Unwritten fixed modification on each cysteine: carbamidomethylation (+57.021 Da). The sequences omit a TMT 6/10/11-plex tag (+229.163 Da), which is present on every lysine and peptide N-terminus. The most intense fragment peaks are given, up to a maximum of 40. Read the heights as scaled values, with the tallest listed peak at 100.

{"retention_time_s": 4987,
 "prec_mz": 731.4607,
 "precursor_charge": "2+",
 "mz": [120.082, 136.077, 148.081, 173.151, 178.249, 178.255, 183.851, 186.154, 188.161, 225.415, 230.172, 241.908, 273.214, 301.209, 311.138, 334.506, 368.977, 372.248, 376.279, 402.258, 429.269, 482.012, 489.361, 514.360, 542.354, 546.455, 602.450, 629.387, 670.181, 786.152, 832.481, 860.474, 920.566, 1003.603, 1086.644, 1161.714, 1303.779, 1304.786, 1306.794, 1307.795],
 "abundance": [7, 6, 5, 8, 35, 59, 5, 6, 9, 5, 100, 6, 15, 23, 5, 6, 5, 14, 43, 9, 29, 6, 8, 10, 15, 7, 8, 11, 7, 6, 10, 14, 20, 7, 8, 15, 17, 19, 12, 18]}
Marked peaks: 230.172 [tag ion] | 273.214 [a1] | 301.209 [b1] | 372.248 [b2] | 376.279 [y1] | 429.269 [b3] | 489.361 [y2] | 514.360 [a4] | 542.354 [b4] | 602.450 [y3] | 629.387 [b5] | 832.481 [a8] | 860.474 [b8] | 920.566 [y7] | 1086.644 [b10] | 1161.714 [y10]
Assignment: AAGISSGSLLK
Posterior probability: 99%
Theoretical neutral mass: 1460.8968 Da
Precursor mass error: +6.9 ppm
Matched intensity: 55%
Backbone bonds with an ion: 8 of 10
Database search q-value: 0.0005
Measured neutral mass: 1460.907 Da

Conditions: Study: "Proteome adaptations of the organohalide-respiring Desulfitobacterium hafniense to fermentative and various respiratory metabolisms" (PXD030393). The sample originates from Desulfitobacterium hafniense DCB-2. Sample details: strain: DCB-2; material: cells; extract: OFF-Gel peptide fraction; fraction: 12. Peptides were generated by digestion with trypsin. Precursors were fragmented using HCD; instrument: Orbitrap Fusion Lumos.